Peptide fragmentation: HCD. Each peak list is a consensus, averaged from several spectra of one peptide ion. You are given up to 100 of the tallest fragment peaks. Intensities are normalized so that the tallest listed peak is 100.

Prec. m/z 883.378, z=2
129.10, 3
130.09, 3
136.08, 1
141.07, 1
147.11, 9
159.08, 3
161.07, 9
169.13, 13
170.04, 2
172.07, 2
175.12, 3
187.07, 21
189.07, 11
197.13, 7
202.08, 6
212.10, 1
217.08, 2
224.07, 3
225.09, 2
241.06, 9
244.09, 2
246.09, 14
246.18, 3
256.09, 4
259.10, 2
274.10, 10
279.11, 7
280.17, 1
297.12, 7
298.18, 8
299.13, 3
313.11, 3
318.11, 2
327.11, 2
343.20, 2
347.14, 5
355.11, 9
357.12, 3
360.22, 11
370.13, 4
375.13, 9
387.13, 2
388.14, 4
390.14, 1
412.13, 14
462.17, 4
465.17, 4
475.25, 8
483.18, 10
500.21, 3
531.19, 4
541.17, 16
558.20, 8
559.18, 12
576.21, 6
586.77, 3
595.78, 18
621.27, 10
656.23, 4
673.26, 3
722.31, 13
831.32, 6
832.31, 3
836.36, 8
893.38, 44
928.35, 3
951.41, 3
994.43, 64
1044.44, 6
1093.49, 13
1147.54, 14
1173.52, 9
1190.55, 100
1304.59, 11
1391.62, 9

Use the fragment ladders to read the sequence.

From precursor m/z 883.378 and charge 2+, the neutral mass comes to 1764.741 Da.

y-ion series, C-terminus onward, starting at 19.018 (water plus a proton):
y1 147.11: +128.09 = K
y2 246.18: +99.07 = V
y3 360.22: +114.04 = N
y4 475.25: +115.03 = D
y5 621.27: +146.02 = C(+43.01)
y6 722.31: +101.04 = T
y7 836.36: +114.05 = N
y8 893.38: +57.02 = G
y9 994.43: +101.05 = T
y10 1093.49: +99.06 = V
y11 1190.55: +97.06 = P
y12 1304.59: +114.04 = N
y13 1391.62: +87.03 = S
Taking the last y ion from MH+ leaves 374.13 = an unread stretch

From the N-terminus, the b series, with one proton (1.007) as its origin:
b2 189.07: +188.06 = tentatively G + M, or S + T, order unknown
b3 246.09: +57.02 = G
b4 375.13: +129.04 = E
b5 462.17: +87.04 = S
b6 576.21: +114.04 = N
b7 673.26: +97.05 = P
b ion 1044.44: +371.18 = an unread stretch

Reading, N- to C-terminus: {188.06}GESNPVTGNTC[Carbamyl]DNVK (unresolved stretches are given as masses).

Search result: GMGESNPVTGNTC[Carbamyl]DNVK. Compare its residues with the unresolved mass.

188.06 = GM (calculated 188.062)
The whole peptide comes to 1764.741 Da, against 1764.741 measured.

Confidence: 99%
Assignments: y1-H2O 129.10, y1-NH3 130.09, int. TG-H2O 141.07, y1 147.11, int. TG 159.08, a2 161.07, int. PV-CO 169.13, int. GN 172.07, int. GE 187.07, b2 189.07, int. PV 197.13, int. SN 202.08, int. NP 212.10, int. ES 217.08, b3 246.09, y2 246.18, int. GES-H2O 256.09, int. GES 274.10, int. PVT-H2O 280.17, int. PVT 298.18, int. SNP 299.13, int. MGE 318.11, y3-NH3 343.20, a4 347.14, b4-H2O 357.12, y3 360.22, b4 375.13, int. GESN 388.14, b5 462.17, y4 475.25, b6-H2O 558.20, b6-NH3 559.18, b6 576.21, y11-H2O++ 586.77, y11++ 595.78, y5 621.27, b7-NH3 656.23, b7 673.26, y6 722.31, y7 836.36, y8 893.38, y9 994.43, b11 1044.44, y10 1093.49, y11-NH3 1173.52, y11 1190.55, y12 1304.59, y13 1391.62